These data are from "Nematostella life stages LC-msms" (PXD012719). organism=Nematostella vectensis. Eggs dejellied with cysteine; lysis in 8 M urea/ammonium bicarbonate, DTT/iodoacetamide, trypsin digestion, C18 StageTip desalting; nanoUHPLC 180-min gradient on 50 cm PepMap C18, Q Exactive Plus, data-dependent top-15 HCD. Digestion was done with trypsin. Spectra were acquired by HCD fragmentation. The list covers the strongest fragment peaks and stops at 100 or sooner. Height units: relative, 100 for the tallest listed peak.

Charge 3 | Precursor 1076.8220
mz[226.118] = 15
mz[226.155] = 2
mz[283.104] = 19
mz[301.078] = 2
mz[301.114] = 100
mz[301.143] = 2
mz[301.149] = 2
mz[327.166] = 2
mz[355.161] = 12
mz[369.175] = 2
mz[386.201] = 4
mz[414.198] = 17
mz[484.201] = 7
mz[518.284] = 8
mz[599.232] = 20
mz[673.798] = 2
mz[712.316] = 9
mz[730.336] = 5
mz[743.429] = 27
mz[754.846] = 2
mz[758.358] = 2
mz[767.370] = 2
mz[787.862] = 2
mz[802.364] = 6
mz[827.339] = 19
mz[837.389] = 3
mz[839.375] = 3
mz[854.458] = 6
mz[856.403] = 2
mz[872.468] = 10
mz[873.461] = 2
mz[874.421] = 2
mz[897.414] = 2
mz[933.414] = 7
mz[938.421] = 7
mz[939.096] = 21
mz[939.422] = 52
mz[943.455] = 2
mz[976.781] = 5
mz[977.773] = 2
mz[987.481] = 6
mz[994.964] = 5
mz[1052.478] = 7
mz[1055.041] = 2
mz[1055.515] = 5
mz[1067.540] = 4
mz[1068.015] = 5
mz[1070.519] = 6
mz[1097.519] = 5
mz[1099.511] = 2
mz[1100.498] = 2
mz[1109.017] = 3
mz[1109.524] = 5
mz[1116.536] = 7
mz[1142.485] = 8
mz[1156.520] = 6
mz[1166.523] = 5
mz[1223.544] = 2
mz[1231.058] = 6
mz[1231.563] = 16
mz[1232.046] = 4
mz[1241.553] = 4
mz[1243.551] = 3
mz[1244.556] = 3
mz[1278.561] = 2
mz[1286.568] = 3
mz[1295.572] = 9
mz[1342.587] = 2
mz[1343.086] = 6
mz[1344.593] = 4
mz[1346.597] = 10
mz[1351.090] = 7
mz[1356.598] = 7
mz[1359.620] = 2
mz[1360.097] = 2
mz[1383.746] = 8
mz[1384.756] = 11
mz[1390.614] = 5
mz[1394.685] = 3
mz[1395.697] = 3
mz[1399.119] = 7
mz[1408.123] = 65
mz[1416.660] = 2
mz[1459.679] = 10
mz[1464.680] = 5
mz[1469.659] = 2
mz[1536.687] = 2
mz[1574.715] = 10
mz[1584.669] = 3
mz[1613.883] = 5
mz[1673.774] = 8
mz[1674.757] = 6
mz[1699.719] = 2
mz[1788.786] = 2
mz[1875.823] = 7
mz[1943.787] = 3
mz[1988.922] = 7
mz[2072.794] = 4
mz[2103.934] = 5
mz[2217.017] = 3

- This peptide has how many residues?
  It has 28 residues.

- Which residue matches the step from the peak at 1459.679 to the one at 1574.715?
  The match is aspartate (D): gap 115.036, residue mass 115.027.

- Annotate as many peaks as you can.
  y(4): 518.28
y(6): 743.43
y(7): 872.47
y(8): 987.48
y(9): 1116.54
y(10): 1231.56
y(11): 1346.60
y(11)^2: 673.80
y(12): 1459.68
y(12)^2: 730.34
y(13): 1574.72
y(13)^2: 787.86
y(14): 1673.77
y(14)^2: 837.39
y(15): 1788.79
y(16): 1875.82
y(16)^2: 938.42
y(17): 1988.92
y(17)^2: 994.96
y(18): 2103.93
y(18)^2: 1052.48
y(19): 2217.02
y(19)^2: 1109.02
y(20)^2: 1166.52
y(21)^2: 1231.06
y(22)^2: 1295.57
y(23)^2: 1359.62
y(24)^2: 1408.12
y(25)^2: 1464.68
y(25)^3: 976.78
b(3): 301.11
b(4): 414.20
y(7)-H2O: 854.46
y(9)-NH3: 1099.51
y(19)-NH3^2: 1100.50
y(22)-H2O^2: 1286.57
y(23)-NH3^2: 1351.09
y(24)-H2O^2: 1399.12
b(3)-H2O: 283.10
a(4): 386.20
PQ internal: 226.12
PK internal: 226.16
PQE internal: 355.16
PQEE internal: 484.20
PQEED internal: 599.23
PQEEDI internal: 712.32
y(19)^2 13C: 1109.52

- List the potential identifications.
  DGQLPQEEDIDLSDVDLDDEDEPKKEEL (0.99)